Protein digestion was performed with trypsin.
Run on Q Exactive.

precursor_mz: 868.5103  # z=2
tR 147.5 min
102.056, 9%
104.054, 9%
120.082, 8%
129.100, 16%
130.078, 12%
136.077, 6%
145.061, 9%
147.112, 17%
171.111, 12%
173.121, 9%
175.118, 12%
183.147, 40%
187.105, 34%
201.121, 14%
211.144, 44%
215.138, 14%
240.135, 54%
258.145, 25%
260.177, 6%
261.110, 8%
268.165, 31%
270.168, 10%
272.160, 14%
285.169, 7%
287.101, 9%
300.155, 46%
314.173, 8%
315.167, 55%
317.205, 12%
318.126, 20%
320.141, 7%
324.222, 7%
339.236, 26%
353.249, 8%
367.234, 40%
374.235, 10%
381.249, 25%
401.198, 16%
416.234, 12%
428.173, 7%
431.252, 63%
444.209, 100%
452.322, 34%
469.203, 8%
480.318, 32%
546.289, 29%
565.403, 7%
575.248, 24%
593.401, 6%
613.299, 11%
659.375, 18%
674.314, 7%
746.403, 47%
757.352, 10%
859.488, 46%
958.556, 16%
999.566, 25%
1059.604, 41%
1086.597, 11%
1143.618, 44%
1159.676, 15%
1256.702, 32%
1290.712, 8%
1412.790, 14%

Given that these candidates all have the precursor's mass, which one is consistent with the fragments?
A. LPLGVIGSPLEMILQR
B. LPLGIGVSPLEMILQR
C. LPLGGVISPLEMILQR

A, namely LPLGVIGSPLEMILQR. Series b and y, matched ions: 10 for A, 7 for B and 7 for C.

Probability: 99%
Peak identities: immonium E at 102.056 | immonium M at 104.054 | y1 at 175.118 | a2 at 183.147 | b2 at 211.144 | internal IGS-18 at 240.135 | internal IGS at 258.145 | internal PLG at 268.165 | y2-18 at 285.169 | internal PLGV at 367.234 | b4 at 381.249 | a5 at 452.322 | b5 at 480.318 | a6 at 565.403 | b6 at 593.401 | y8 at 999.566 | y9 at 1086.597 | y10 at 1143.618 | y11 at 1256.702 | y13 at 1412.790